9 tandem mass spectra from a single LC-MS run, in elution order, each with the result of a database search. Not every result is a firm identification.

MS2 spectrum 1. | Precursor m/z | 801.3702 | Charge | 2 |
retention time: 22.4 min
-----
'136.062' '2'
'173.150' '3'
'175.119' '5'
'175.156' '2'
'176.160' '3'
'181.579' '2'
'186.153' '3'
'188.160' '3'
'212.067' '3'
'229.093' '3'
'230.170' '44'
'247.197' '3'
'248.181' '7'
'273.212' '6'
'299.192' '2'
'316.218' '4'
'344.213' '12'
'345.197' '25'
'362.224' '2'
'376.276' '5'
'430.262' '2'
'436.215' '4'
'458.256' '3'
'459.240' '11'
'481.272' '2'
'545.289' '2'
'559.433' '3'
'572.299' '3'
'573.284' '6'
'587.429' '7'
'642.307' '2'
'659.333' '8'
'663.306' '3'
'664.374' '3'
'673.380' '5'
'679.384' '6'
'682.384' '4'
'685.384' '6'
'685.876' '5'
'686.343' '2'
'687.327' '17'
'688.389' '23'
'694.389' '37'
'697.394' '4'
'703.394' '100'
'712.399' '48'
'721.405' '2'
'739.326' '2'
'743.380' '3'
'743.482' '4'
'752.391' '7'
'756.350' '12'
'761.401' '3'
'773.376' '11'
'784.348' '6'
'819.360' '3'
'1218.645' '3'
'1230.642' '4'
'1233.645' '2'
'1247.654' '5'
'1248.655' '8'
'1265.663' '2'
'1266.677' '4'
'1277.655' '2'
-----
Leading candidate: (+229.16)-K(+229.16)SS(+79.97)TGS(+79.97)SSSR (0.25); or (+229.16)-K(+229.16)S(+79.97)STGS(+79.97)SSSR (0.15); or (+229.16)-K(+229.16)SS(+79.97)T(+79.97)GSSSSR (0.15); or (+229.16)-K(+229.16)S(+79.97)ST(+79.97)GSSSSR (0.10)
Measured neutral mass: 1600.726 Da
Peak identities (top candidate): {"y1+ +R": 175.119, "y4+ +SSS": 436.215, "b1+ +(+229.16)-K(+229.16)": 587.429, "y7-H3PO4+": 663.306, "b3-H3PO4+": 743.482, "a1+": 559.433, "prec-H3PO4++": 752.391, "cleaved tag": 230.170}

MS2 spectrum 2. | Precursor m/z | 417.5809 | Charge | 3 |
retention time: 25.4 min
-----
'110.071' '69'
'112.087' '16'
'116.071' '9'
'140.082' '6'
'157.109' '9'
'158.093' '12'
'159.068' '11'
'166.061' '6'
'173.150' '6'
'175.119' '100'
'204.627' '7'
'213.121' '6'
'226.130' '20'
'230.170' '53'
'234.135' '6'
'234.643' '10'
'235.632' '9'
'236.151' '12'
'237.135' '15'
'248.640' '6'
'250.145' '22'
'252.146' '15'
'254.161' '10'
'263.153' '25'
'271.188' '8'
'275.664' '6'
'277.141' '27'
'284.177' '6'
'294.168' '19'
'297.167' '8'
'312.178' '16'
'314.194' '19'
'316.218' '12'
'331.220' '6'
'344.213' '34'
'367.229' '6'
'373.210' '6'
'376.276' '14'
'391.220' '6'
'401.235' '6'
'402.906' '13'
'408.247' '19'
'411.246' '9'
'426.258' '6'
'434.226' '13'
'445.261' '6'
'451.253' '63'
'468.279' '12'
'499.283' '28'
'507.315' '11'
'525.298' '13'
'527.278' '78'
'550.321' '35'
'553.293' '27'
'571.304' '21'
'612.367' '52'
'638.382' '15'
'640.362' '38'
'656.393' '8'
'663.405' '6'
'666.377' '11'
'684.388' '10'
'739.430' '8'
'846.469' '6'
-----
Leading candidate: (+229.16)-NREPPPRR (0.40)
Measured neutral mass: 1249.721 Da
Peak identities: {"y1+ +R": 175.119, "y2+ +R": 331.220, "b1+ +(+229.16)-N": 344.213, "y1-H2O+": 157.109, "y1-NH3+": 158.093, "y2-NH3+": 314.194, "y3-NH3+": 411.246, "y4-H2O+": 507.315, "y7-H2O++": 445.261, "a1+": 316.218, "imm. R-NH3": 112.087, "cleaved tag": 230.170}

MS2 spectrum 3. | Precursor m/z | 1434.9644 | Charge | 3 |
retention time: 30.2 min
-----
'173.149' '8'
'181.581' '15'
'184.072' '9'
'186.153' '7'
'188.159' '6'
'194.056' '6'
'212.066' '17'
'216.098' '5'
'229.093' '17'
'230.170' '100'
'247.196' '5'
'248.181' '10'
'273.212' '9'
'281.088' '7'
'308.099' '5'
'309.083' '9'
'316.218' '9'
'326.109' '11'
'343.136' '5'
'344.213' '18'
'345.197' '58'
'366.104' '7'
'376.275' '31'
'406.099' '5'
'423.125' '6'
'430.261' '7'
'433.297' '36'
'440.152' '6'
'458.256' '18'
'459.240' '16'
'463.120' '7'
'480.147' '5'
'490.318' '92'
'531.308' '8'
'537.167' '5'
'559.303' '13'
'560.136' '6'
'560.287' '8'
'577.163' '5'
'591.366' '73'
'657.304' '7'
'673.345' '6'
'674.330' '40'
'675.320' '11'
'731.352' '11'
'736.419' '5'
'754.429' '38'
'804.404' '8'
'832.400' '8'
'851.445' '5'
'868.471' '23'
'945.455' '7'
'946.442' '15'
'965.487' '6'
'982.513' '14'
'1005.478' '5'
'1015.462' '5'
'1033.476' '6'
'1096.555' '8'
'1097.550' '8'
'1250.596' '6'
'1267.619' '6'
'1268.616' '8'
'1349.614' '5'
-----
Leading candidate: no reliable match
Measured neutral mass: 4301.871 Da

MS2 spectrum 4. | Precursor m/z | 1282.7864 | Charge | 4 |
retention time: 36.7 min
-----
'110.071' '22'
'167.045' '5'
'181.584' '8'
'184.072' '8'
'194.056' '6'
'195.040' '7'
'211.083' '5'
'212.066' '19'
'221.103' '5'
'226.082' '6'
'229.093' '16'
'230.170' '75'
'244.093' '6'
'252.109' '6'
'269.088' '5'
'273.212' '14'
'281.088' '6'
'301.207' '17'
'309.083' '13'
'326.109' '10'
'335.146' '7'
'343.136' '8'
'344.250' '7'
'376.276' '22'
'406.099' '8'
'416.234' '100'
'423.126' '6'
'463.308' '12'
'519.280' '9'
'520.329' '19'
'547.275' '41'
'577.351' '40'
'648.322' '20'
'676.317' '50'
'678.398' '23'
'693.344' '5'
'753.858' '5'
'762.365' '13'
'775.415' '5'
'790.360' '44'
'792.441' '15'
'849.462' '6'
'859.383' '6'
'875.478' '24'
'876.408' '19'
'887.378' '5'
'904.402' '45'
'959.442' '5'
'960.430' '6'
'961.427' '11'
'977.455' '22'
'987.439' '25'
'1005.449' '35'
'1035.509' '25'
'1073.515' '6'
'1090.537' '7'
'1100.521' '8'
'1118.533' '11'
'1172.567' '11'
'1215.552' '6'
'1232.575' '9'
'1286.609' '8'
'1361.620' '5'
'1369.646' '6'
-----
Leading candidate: unknown
Measured neutral mass: 5127.116 Da

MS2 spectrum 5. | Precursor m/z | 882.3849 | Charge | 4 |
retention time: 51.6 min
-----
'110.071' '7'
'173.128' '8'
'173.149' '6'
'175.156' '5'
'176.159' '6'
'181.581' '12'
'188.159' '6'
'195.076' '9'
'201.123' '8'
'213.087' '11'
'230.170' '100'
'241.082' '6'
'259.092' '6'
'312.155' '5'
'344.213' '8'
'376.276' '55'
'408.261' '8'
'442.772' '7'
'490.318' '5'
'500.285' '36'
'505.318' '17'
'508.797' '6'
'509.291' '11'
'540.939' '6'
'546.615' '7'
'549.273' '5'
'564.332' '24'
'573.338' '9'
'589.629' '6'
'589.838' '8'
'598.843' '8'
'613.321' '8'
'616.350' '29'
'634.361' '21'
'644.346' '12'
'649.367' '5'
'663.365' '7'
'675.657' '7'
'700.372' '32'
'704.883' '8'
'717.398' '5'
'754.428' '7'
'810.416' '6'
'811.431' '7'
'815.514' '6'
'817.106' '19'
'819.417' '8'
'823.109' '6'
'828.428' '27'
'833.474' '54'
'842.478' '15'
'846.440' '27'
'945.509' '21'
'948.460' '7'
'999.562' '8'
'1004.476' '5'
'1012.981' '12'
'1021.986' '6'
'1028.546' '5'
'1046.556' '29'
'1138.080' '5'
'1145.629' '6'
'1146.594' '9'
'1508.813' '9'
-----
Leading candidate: unknown
Measured neutral mass: 3525.510 Da

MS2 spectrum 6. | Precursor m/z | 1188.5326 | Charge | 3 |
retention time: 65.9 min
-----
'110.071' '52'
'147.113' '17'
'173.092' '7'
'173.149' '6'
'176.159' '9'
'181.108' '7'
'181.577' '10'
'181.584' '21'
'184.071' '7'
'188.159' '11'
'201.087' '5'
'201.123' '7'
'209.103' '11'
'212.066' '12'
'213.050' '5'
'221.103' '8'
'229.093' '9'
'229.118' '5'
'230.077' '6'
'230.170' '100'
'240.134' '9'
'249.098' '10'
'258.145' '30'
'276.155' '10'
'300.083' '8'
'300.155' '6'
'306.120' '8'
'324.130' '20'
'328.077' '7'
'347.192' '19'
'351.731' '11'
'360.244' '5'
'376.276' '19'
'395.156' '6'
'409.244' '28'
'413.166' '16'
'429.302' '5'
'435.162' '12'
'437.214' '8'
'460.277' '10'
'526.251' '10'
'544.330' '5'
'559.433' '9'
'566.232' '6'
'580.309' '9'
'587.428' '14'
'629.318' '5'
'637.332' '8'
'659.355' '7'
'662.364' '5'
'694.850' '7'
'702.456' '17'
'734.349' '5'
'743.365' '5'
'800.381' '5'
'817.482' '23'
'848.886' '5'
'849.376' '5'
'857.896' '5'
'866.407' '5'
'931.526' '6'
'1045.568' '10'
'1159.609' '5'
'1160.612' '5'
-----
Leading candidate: no peptide assigned
Measured neutral mass: 3562.576 Da

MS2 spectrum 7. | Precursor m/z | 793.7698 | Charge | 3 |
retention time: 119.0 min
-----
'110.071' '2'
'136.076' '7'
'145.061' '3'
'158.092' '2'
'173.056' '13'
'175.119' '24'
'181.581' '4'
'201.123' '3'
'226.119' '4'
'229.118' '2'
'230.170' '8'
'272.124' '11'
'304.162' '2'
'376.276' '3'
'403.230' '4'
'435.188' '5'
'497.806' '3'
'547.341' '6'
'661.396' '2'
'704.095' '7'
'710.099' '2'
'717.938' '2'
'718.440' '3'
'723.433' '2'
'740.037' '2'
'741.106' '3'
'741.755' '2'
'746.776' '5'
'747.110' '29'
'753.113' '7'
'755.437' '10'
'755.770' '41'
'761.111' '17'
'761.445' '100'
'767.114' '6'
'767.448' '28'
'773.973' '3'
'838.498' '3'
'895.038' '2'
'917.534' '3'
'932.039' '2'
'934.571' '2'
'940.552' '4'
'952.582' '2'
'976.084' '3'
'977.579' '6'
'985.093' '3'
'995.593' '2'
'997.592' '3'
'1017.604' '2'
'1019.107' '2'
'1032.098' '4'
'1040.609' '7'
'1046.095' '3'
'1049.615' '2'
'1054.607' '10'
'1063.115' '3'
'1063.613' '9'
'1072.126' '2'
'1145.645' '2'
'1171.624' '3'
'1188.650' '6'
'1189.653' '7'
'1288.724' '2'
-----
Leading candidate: none found
Measured neutral mass: 2378.288 Da

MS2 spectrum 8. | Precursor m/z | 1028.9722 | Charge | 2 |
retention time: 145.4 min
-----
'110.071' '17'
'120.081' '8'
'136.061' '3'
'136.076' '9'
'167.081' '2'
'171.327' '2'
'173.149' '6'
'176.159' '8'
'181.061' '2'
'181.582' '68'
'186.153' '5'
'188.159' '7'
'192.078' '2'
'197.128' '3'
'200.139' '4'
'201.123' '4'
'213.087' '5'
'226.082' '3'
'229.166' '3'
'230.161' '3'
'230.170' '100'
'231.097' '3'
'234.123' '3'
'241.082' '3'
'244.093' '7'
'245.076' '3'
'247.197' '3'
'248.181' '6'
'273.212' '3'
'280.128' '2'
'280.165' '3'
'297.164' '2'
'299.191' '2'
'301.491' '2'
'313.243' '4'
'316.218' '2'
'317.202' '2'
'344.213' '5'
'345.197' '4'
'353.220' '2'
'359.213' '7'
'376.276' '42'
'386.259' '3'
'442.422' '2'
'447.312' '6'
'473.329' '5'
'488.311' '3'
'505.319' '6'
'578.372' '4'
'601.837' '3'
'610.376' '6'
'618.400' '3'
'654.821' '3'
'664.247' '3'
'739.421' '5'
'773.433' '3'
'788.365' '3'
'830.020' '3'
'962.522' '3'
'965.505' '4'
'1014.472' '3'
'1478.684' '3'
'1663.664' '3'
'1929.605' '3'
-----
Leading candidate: no reliable match
Measured neutral mass: 2055.930 Da

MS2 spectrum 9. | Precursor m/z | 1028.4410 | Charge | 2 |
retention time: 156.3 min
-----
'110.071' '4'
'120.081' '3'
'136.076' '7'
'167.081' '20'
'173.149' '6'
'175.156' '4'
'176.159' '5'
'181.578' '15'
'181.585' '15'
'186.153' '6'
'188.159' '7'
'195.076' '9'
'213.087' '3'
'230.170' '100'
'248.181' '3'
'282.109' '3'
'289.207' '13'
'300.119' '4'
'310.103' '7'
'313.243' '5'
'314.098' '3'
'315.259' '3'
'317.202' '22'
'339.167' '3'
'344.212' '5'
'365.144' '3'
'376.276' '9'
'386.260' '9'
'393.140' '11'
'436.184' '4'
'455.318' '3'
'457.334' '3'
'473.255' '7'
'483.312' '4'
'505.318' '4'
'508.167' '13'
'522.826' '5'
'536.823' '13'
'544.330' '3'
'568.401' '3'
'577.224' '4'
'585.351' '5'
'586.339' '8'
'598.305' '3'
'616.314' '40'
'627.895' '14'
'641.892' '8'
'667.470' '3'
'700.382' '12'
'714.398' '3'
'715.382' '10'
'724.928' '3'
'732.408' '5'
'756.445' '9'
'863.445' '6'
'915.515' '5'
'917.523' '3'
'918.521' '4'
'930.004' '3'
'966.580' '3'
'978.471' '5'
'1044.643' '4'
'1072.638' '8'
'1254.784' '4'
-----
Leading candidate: (+229.16)-NELNYDT(+79.97)DDS(+79.97)GLVVL (0.70)
Measured neutral mass: 2054.867 Da
Peak identities: {"b1+ +(+229.16)-N": 344.212, "b2+ +E": 473.255, "b3+ +L": 586.339, "b4+ +N": 700.382, "b5+ +Y": 863.445, "b6+ +D": 978.471, "imm. Y": 136.076, "cleaved tag": 230.170}

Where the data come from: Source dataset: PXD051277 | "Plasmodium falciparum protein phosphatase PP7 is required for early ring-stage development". organism=Plasmodium falciparum 3D7. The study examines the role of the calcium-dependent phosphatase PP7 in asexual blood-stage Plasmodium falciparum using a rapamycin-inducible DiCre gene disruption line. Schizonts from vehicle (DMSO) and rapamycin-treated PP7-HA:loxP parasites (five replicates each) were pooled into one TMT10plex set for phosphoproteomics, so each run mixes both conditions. Recorded for this sample: strain: 3D7 DiCre PP7-HA:loxP; material: schizonts (saponin-lysed parasite pellet); medium: RPMI 1640 with Albumax II in human erythrocytes; extract: SMOAC phosphopeptide enrichment, basic reversed-phase fractionation; tmt channels: vehicle (DMSO) vs rapamycin-induced PP7 disruption, 5 each; fraction: fraction 4. Digestion: trypsin. Measured on Orbitrap Eclipse (HCD).